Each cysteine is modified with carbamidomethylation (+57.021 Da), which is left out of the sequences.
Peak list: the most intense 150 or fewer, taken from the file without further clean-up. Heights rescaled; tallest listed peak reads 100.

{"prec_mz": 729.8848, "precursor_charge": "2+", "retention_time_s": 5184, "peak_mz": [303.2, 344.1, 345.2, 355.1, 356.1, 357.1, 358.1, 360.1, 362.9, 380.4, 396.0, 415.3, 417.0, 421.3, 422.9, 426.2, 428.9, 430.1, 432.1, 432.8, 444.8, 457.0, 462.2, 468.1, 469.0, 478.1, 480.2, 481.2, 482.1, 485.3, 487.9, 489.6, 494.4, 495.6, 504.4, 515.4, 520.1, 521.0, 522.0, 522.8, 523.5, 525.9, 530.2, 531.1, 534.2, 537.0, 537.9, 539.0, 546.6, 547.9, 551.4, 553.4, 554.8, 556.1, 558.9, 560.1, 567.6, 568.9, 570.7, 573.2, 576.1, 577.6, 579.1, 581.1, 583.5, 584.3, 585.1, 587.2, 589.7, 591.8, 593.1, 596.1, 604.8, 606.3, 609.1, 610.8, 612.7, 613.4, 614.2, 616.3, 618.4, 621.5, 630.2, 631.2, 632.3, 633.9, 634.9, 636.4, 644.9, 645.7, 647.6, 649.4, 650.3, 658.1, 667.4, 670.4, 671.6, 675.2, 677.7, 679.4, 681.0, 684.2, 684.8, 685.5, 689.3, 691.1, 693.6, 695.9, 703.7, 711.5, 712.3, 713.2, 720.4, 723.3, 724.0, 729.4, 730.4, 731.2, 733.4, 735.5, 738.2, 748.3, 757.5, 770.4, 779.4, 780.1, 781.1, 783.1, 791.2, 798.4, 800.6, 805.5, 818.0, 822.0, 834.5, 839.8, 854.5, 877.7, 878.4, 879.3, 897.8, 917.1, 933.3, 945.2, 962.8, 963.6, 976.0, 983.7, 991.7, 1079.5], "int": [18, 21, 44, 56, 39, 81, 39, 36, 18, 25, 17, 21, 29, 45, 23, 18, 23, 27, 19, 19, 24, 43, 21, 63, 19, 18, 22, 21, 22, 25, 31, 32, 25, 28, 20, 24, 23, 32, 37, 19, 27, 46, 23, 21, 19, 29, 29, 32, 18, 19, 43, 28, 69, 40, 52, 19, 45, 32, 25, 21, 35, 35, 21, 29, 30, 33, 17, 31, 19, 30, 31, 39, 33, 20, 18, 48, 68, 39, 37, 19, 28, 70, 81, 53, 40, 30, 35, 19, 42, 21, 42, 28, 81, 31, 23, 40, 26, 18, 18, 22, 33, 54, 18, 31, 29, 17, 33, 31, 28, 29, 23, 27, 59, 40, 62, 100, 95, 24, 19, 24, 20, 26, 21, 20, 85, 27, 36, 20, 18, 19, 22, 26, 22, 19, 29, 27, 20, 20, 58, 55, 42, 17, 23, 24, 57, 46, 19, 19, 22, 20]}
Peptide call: [-17.0265]-QENIVELKEAFR
ID confidence: strong
Mods: cyclisation to pyroglutamate on the N-terminus | Elemental formula: C65H103N17O21 | Theoretical neutral mass: 1457.7514 Da | Precursor error: +2.5 ppm | Bonds covered: 3 of 11 | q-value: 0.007 | Species: Homo sapiens | Observed mass: 1457.755 Da
Peak labels: y5 (650.3), y8 (991.7), b3 (355.1), b4 (468.1), b6-NH3 (679.4), b4+i (469.0)

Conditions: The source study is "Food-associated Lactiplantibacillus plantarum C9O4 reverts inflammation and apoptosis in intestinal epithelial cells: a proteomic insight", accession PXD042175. Sample organism: Homo sapiens. Peptides were generated by digestion with trypsin. The instrument was Orbitrap Fusion, and the fragmentation method was HCD. Fragments were measured at unit resolution, so match them within 0.5 m/z.